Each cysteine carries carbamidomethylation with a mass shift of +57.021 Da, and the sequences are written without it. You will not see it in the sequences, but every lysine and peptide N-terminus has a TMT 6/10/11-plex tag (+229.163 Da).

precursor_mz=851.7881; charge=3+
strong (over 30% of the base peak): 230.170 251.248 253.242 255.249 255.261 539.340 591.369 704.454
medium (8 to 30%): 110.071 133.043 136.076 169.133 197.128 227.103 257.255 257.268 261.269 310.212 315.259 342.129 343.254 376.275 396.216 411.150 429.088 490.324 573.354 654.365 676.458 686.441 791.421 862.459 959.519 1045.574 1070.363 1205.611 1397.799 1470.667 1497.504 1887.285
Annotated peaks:
110.071: immonium H
133.043: immonium C(cam)
136.076: immonium Y
227.103: internal PE
230.170: whole tag
315.259: a_1
342.129: internal PED
343.254: b_1
376.275: y_1
396.216: y_4²⁺
490.324: b_2
539.340: y_2
573.354: b_3-H2O
591.369: b_3
654.365: y_3
676.458: a_4
686.441: b_4-H2O
704.454: b_4
791.421: y_4
862.459: y_5
959.519: y_6
1045.574: b_7
1205.611: b_8
Top candidate: IFTLPEDCLLYPAHDYK
Confidence: very strong, 99%
Alternative assignments: none close
Mods: only the fixed ones; Chemical formula: C114[13C]8H183N23[15N]2O32S; Theoretical neutral mass: 2552.3391 Da; Precursor error: +1.3 ppm; Backbone bonds with an ion: 12 of 16; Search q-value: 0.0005; Organism: Cyprinodon variegatus; Neutral mass: 2552.342 Da

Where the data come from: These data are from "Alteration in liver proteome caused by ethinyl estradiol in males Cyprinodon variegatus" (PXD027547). Sample species: Cyprinodon variegatus. Sample details: run type: fraction series; material: liver; sex: male; TMT mix: 5 ethinyl estradiol 100 ng/L pools and 5 solvent control (DMSO) pools; time: 7 days exposure. Digestion enzyme: trypsin. Data were collected on LTQ Orbitrap Elite.